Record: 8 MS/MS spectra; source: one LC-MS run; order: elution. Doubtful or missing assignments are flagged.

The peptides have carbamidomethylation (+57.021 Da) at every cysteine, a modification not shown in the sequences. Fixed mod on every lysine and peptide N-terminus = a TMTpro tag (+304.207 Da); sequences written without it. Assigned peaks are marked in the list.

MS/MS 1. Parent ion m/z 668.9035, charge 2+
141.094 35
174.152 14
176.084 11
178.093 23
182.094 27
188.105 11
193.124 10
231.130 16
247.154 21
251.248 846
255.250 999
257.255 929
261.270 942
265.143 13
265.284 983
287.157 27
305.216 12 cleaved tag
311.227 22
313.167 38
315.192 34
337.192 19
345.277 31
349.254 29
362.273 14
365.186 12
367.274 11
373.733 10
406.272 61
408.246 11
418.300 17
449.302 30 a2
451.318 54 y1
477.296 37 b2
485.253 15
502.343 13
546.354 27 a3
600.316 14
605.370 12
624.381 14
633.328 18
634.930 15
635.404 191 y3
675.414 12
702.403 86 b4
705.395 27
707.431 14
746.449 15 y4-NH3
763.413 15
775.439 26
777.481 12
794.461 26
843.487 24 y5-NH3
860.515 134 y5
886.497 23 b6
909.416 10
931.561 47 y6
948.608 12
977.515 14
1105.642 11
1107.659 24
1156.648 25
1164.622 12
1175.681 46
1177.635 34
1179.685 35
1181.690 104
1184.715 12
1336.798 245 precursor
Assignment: TAPQPSK, probability 50% or none of these, probability 50%

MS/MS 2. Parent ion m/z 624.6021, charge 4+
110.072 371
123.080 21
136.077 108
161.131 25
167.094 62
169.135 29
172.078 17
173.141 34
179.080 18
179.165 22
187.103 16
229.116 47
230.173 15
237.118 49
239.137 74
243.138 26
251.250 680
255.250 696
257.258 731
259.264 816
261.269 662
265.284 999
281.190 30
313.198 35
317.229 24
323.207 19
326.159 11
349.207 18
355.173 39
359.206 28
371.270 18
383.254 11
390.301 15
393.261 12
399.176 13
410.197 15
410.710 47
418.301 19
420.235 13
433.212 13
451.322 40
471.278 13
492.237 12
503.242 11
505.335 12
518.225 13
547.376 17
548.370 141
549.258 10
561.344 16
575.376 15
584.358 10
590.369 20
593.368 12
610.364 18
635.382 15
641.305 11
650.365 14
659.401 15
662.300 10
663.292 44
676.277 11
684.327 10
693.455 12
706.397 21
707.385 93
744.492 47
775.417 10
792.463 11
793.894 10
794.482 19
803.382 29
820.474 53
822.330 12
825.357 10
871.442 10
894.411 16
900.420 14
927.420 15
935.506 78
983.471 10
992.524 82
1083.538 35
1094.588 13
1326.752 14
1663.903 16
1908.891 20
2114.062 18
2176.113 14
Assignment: no confident match
A peptide near this m/z would explain some peaks: ISSDLDGHPVPK [z=3] - y1 451.322 | y2 548.370 | b4 707.385 | y4 744.492 | b5 820.474 | b6 935.506 | b7 992.524

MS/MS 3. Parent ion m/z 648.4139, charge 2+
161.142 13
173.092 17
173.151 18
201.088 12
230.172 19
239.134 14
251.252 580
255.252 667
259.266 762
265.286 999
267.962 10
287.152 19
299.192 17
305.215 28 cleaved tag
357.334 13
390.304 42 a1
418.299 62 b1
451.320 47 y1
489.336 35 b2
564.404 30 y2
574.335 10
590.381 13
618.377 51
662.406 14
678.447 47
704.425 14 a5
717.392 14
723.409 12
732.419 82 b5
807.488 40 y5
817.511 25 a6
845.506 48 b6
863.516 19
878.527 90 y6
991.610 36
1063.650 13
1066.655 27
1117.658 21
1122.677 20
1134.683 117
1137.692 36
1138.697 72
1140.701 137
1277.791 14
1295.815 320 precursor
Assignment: IAADGLK, probability 45% or none of these, probability 55%

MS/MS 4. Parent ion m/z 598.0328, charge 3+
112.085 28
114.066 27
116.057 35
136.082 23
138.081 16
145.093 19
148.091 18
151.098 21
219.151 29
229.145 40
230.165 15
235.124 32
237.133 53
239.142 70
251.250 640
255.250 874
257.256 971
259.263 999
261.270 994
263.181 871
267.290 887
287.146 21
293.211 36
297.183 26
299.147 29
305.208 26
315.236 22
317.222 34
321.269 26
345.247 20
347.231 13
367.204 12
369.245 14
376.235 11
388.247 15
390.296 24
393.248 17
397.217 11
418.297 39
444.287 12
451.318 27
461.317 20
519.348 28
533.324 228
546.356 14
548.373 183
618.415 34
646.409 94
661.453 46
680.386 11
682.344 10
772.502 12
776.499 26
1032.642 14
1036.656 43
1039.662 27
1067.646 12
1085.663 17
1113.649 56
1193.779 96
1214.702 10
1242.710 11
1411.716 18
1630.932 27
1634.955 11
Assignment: no reliable match

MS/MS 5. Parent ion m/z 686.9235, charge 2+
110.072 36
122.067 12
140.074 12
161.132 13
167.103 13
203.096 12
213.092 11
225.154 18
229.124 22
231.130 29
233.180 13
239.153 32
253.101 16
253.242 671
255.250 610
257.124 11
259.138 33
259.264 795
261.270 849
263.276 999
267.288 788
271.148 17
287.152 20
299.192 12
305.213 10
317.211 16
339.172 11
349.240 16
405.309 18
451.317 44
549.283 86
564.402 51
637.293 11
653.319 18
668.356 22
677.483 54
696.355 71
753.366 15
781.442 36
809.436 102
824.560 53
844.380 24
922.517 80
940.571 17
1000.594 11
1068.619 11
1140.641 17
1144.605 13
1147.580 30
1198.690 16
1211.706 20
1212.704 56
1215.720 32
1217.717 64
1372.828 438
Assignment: unidentified

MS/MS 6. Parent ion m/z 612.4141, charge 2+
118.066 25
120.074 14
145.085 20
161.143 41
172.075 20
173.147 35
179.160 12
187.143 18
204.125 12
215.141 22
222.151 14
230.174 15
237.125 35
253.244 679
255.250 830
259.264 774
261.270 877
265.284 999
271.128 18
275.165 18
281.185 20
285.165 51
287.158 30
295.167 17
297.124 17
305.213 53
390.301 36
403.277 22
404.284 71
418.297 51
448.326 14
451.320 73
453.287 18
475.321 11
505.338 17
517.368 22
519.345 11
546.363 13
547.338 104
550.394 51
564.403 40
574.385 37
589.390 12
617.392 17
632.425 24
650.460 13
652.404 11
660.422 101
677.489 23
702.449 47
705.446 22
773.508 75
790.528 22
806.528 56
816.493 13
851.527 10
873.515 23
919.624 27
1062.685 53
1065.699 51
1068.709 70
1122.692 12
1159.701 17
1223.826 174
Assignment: not identified

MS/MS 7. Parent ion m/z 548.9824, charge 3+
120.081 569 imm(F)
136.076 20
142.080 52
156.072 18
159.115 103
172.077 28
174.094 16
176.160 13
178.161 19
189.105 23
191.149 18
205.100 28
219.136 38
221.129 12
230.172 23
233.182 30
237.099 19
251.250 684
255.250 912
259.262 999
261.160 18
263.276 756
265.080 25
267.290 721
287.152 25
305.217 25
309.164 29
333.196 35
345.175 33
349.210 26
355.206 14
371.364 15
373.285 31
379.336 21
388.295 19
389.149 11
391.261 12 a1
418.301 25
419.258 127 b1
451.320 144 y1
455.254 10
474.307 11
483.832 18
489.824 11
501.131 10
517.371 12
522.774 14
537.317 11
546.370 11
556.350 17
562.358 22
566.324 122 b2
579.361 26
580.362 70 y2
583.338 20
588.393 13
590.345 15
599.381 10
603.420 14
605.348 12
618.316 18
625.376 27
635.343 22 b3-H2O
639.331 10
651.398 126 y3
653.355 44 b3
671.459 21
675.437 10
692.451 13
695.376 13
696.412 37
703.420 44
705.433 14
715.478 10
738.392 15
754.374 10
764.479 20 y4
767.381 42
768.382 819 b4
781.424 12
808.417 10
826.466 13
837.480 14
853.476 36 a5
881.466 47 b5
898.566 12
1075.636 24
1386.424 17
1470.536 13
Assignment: NFSDILAEK, probability 98%
Theoretical neutral mass: 1643.9380 Da; Error: -7.6 ppm; Intensity explained: 28%; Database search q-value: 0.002

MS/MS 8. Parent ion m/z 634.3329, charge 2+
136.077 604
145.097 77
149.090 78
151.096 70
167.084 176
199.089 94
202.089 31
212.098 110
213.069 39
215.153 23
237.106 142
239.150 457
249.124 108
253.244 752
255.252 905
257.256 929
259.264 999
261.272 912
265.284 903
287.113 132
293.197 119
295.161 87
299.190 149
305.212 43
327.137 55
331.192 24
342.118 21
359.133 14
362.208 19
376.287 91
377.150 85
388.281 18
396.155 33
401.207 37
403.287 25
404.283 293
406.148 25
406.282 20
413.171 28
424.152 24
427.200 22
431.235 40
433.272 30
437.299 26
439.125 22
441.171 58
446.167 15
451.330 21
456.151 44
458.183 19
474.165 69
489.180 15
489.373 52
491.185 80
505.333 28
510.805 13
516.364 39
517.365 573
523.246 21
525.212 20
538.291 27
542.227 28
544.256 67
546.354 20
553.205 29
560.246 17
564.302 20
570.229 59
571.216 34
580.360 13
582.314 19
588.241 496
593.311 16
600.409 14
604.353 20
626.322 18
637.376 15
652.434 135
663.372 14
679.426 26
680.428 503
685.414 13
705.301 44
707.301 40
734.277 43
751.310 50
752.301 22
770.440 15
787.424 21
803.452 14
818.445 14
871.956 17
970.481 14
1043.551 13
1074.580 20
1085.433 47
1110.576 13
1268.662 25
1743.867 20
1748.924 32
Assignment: unknown

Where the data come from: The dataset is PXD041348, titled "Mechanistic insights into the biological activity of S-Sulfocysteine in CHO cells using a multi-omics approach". Sample origin: Cricetulus griseus. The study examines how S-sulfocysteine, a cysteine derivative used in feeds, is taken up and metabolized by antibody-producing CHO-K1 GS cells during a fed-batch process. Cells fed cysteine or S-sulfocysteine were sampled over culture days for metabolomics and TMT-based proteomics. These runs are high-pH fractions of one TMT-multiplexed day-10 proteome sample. Recorded for this sample: run type: fraction series; strain: CHO-K1 GS; material: cells; extract: tryptic peptides, high pH reversed-phase fraction; fraction: fraction 3. Digested with trypsin. Measurements were performed with timsTOF Pro as the instrument.